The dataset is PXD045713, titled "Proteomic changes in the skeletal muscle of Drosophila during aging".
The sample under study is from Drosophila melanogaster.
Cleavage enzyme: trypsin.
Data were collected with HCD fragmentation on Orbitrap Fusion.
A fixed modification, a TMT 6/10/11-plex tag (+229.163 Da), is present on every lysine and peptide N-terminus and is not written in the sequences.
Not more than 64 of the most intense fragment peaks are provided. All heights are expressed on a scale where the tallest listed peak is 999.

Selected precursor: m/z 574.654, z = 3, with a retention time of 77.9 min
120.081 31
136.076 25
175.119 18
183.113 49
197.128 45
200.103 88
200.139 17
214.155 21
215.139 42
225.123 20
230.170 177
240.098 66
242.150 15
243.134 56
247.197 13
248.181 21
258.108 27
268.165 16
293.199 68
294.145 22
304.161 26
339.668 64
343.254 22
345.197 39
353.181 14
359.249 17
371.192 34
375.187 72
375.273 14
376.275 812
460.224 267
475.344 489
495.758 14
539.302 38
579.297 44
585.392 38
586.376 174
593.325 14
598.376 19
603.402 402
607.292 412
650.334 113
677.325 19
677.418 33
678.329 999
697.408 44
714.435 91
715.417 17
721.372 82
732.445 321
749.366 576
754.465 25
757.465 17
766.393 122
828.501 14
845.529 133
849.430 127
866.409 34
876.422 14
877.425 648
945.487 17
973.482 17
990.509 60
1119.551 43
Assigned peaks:
b(4): 678.33
y(1): 376.28
b(6): 877.43
b(5): 749.37
y(2): 475.34
b(3): 607.29
y(3): 603.40
y(4): 732.45
b(2): 460.22
tag ion: 230.17
y(3)-NH3: 586.38
y(5): 845.53
a(6): 849.43
a(4): 650.33
y(4)-H2O: 714.44
int. AQ: 200.10
a(5): 721.37
int. EQ-H2O: 240.10
b(7): 990.51
int. LE: 243.13
a(3): 579.30
b(8): 1119.55
int. LE-CO: 215.14
b(1): 345.20
y(3)-H2O: 585.39
int. QLE: 371.19
Imm-F: 120.08
int. EQ: 258.11
int. QL-CO: 214.16
int. LE-H2O: 225.12
y(4)-NH3: 715.42
b(7)-NH3: 973.48
y(1)-NH3: 359.25
int. QL: 242.15
y(5)-NH3: 828.50
int. QLE-H2O: 353.18
Suggested sequence: DDFAAQLEQVK - 99%
PTMs: only the fixed ones
Theoretical neutral mass: 1720.9401 Da
Bond coverage: 10 of 10
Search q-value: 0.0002
Order taken from the database: none